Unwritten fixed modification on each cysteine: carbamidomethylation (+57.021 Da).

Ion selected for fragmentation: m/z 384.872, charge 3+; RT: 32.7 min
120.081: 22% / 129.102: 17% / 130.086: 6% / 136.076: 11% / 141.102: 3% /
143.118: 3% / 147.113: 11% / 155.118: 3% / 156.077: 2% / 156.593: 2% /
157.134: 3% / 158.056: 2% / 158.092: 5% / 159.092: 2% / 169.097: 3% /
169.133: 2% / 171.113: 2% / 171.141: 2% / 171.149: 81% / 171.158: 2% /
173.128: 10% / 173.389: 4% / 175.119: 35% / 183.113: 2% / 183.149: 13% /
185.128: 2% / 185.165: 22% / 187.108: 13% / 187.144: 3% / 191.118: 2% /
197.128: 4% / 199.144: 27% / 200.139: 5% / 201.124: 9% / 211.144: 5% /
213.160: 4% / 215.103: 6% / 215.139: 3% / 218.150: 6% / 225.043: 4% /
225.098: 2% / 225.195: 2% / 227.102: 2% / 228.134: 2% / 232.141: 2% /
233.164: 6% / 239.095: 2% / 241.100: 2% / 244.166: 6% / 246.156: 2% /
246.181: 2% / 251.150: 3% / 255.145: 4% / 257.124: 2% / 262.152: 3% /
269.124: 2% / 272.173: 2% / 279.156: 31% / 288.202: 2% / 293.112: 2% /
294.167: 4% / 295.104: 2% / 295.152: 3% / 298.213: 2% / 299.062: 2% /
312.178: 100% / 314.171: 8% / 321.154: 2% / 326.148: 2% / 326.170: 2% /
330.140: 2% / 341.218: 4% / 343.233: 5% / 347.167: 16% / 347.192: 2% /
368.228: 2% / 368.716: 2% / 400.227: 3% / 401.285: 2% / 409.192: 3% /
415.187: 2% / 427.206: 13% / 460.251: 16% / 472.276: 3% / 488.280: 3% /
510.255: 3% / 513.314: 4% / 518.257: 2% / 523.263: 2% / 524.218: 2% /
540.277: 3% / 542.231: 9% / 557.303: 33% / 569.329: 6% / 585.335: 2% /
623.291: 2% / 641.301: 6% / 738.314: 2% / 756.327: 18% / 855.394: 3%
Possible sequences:
* VVVVDVDDHR (99%)
PTMs: none; Chemical formula: C49H81N15O17; Theoretical neutral mass: 1151.5935 Da; Explained intensity: 47%; Backbone bonds with an ion: 8 of 9; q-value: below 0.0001; Order taken from the database: none
Explained peaks: 156.593 [y2²⁺], 158.092 [y1-NH3], 171.149 [a2], 175.119 [y1], 187.108 [int. VD-CO], 199.144 [b2], 215.103 [int. VD], 294.167 [y2-H2O], 295.152 [y2-NH3], 298.213 [b3], 312.178 [y2], 314.171 [int. VVD], 321.154 [y5²⁺], 409.192 [y3-H2O], 427.206 [y3], 524.218 [y4-H2O], 542.231 [y4], 623.291 [y5-H2O], 641.301 [y5], 738.314 [y6-H2O], 756.327 [y6], 855.394 [y7]

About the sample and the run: Conditions of this sample: organism: human gut microbiota; material: fecal microbes (stool). Proteins were subjected to digestion with trypsin. Instrument used: Orbitrap Fusion. Fragmentation used: HCD.